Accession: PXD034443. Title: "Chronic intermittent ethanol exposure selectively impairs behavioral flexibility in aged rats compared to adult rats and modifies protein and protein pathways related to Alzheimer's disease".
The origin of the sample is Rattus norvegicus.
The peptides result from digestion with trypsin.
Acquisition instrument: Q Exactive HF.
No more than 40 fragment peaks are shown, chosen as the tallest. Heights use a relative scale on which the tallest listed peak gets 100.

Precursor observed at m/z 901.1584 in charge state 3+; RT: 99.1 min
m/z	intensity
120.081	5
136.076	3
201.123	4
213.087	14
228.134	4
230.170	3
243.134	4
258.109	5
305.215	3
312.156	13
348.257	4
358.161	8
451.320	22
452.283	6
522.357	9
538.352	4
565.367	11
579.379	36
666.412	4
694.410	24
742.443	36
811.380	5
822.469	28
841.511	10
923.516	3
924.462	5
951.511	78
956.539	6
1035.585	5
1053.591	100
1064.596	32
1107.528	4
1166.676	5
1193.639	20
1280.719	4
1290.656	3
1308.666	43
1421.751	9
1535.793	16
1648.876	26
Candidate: [TMTpro]-FLEQELEDINIPDVYGAK[TMTpro] [0.99]
Molecular formula: C111[13C]14H195N23[15N]4O38; Calculated mass: 2700.4507 Da; Mass error: +1.0 ppm; Intensity explained: 95%; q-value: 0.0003; Precursor neutral mass: 2700.453 Da; Residues whose order the peaks leave open: none
Fragment matches:
120.081,immonium F
136.076,immonium Y
213.087,PD internal
228.134,IN internal
243.134,LE internal
258.109,EQ internal
305.215,tag ion
312.156,PDV internal
358.161,LED internal
451.320,y1
452.283,b1
522.357,y2
565.367,b2
579.379,y3
666.412,a3
694.410,b3
742.443,y4
822.469,b4
841.511,y5
923.516,a5
951.511,b5
956.539,y6
1035.585,y7-H2O
1053.591,y7
1064.596,b6
1166.676,y8
1193.639,b7
1280.719,y9
1290.656,b8-H2O
1308.666,b8
1421.751,b9
1535.793,b10
1648.876,b11